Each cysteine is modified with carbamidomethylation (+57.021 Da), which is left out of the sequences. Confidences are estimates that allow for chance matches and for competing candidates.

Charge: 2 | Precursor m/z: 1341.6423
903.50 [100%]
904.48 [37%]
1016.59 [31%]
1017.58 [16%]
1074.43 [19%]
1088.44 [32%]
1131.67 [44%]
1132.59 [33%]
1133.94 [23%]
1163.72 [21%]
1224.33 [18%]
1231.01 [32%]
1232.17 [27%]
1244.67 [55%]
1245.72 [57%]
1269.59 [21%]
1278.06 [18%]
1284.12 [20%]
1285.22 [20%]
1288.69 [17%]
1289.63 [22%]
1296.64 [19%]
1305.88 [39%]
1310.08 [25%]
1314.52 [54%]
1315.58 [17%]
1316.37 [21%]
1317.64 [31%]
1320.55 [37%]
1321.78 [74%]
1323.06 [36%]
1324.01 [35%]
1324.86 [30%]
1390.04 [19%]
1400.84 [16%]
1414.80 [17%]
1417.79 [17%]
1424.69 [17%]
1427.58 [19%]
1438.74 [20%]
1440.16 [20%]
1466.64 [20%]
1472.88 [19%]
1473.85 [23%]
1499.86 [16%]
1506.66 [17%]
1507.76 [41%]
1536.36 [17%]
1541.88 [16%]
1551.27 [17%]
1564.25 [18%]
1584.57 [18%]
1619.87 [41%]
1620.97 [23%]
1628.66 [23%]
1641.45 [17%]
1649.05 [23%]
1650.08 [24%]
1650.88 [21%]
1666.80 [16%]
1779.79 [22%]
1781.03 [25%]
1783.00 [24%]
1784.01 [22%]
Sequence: GSGGQLADTLYFEVLDLPLEEMER
Assignment confidence: 0.70
Observed mass: 2681.270 Da
Assignments: y7 903.50 | y7 M+1 904.48 | y8 1016.59 | y8 M+1 1017.58 | y9 1131.67 | y9 M+1 1132.59 | y10 1244.67 | b14 1438.74 | y12 1472.88 | y13 1619.87 | y13 M+1 1620.97 | b16 1666.80 | y14 1783.00 | y14 M+1 1784.01

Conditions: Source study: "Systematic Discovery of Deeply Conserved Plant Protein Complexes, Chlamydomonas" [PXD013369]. Taxon: Chlamydomonas reinhardtii. Conditions of this sample: run type: fraction series; strain: UTEX 2337 (cell wall-less); material: whole cells; extract: nuclear extract (CelLytic PN kit); method: size exclusion fractionation (BioSep-SEC-s4000), Orbitrap Fusion; fraction: 27. Proteolysis: trypsin. Fragment tolerance: 0.5 m/z.